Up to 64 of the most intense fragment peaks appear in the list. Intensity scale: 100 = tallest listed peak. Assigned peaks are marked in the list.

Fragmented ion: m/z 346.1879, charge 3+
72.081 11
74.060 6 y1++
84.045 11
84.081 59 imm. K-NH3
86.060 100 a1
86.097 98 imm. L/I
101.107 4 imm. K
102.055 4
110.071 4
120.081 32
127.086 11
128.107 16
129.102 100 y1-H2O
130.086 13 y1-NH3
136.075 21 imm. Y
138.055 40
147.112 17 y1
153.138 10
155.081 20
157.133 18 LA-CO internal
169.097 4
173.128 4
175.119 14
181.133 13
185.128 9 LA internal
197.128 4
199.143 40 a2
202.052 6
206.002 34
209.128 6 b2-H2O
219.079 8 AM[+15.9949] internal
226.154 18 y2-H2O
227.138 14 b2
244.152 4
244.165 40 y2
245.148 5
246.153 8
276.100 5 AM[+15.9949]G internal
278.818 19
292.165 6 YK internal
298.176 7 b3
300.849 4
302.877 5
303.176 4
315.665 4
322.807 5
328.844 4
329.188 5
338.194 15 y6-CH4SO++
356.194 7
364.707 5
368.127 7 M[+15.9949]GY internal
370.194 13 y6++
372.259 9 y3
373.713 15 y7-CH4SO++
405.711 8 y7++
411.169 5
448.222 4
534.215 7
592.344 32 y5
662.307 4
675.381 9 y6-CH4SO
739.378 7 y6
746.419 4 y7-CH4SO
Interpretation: [+42.0106]-ALAM[+15.9949]GYKPK (prob. 0.80); or something unlisted (prob. 0.20)

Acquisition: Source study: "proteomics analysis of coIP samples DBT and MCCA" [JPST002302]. The biological source of the sample is Mus musculus. Experimental condition: treatment: IgG control pull-down. The proteins were cleaved with trypsin. Spectra were recorded on Q Exactive using HCD fragmentation.